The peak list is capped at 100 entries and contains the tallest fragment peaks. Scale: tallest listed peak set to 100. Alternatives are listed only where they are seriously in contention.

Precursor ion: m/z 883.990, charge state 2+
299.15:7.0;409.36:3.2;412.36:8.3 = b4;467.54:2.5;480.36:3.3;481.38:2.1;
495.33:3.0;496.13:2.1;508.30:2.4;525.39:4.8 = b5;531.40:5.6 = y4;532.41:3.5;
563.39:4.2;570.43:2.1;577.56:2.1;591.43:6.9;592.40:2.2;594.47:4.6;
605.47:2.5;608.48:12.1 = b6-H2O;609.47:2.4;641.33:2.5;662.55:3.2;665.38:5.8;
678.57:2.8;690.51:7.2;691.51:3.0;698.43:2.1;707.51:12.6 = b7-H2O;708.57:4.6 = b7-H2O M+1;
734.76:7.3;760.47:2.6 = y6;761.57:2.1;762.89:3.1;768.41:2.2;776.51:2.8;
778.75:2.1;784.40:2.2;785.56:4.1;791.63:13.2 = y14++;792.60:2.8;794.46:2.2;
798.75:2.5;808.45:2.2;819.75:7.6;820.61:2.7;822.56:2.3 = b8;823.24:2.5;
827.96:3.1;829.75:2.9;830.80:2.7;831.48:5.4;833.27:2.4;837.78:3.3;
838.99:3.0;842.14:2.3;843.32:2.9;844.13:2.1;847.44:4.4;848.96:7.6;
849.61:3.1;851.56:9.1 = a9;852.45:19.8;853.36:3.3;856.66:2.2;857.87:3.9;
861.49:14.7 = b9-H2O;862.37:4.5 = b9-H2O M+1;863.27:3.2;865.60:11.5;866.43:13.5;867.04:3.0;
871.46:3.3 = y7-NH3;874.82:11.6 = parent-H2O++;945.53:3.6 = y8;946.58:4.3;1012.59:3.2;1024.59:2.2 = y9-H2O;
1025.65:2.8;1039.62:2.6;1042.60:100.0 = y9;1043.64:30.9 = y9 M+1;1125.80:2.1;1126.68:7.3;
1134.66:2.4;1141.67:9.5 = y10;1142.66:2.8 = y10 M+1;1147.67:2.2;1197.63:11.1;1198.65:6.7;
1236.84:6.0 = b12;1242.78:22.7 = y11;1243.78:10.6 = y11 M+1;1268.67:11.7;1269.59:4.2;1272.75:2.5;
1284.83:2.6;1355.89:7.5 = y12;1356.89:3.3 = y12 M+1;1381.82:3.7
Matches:
1. (cam)-GALLITVPGKNDEVQR, probability 65%
2. something else, probability 35%

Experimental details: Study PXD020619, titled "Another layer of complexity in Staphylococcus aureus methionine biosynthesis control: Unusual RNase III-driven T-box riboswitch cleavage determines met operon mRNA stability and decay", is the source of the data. Sample from Staphylococcus aureus subsp. aureus str. Newman. The sample: strain: Newman; material: cells; medium: chemically defined medium without methionine; treatment: methionine addition after methionine deprivation; dose: 10 mM methionine; time: 60 min after methionine addition; method: Orbitrap Elite, label-free. The proteins were cleaved with trypsin. Spectra were acquired by CID fragmentation. Fragment masses are of low resolution, good to about 0.5 m/z.